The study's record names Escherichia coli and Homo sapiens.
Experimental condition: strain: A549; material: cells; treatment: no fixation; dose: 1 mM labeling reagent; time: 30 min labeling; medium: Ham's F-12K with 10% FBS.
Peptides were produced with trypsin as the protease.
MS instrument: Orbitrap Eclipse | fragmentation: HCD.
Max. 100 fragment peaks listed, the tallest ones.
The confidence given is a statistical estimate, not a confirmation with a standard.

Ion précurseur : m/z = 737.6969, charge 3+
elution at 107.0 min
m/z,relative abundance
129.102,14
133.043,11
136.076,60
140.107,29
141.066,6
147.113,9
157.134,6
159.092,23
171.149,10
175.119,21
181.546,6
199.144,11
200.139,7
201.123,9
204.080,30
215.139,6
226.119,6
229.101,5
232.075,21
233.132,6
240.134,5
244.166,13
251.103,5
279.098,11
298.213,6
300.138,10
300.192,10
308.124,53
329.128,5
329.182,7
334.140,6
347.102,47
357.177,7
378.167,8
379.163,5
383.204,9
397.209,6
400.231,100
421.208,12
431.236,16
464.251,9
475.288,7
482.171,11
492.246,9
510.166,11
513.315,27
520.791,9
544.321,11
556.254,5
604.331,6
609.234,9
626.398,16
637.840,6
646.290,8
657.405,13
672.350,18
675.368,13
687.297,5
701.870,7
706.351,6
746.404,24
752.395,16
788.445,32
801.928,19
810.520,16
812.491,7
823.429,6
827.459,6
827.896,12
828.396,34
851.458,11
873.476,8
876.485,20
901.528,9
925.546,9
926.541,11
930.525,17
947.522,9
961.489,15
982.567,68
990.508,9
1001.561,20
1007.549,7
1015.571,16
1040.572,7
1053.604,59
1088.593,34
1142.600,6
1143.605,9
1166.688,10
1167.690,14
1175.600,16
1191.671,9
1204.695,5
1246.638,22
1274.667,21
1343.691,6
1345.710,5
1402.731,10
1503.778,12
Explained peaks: 147.11 y1; 475.29 y4; 604.33 y5; 675.37 y6; 746.40 y7; 930.53 y8; 1001.56 y9; 1088.59 y10; 1274.67 y11; 637.84 y11^2; 1345.71 y12; 1402.73 y13; 701.87 y13^2; 1503.78 y14; 752.40 y14^2; 801.93 y15^2; 851.46 y16^2; 990.51 y18^2; 232.08 b2; 347.10 b3; 510.17 b4; 609.23 b5; 129.10 y1-18; 329.18 y6-18^2; 133.04 a1; 204.08 a2; 482.17 a4; 300.19 internal VVT; 378.17 internal DYV; 136.08 Imm-Y; 159.09 Imm-W
Peptide matches:
* C[+57.0215]ADYVVTGAWSAK[+56.0262]AAEEAKK | 90%
PTMs: carbamidomethylation on C1 and propionylation on K13
Precursor error: +0.5 ppm
Protein's organism: Homo sapiens
Neutral mass: 2210.069 Da
Order not shown by the fragments: C1-A2, E17-K19